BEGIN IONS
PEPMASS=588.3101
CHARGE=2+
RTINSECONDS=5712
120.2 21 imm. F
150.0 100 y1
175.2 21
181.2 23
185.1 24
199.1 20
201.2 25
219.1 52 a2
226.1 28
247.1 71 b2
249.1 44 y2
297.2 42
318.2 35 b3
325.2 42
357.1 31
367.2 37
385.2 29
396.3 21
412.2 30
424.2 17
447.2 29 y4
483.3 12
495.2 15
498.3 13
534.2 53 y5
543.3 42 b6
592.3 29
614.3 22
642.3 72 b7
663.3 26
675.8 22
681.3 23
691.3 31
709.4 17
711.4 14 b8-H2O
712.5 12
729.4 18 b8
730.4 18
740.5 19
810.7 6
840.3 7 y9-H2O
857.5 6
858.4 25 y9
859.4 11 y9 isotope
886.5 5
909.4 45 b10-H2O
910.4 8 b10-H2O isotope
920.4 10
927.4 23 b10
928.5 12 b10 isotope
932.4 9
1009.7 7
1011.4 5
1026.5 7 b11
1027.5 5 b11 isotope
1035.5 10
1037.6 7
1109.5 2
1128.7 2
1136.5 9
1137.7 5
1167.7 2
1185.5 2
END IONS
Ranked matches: {"VFAPAGVSPTVM": "very strong"}
Monoisotopic mass: 1174.6056 Da
Measured neutral mass: 1174.606 Da
Order not fixed by the main ion series: V1-F2, P4-G6, P9-T10

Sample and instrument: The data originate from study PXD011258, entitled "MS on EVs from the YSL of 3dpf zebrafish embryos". Organism(s): Danio rerio. The sample: material: extracellular vesicles. Enzyme used for proteolysis: trypsin. Instrument used: LTQ Orbitrap. Fragmentation used: HCD. Expect fragment mass errors of up to 0.5 m/z.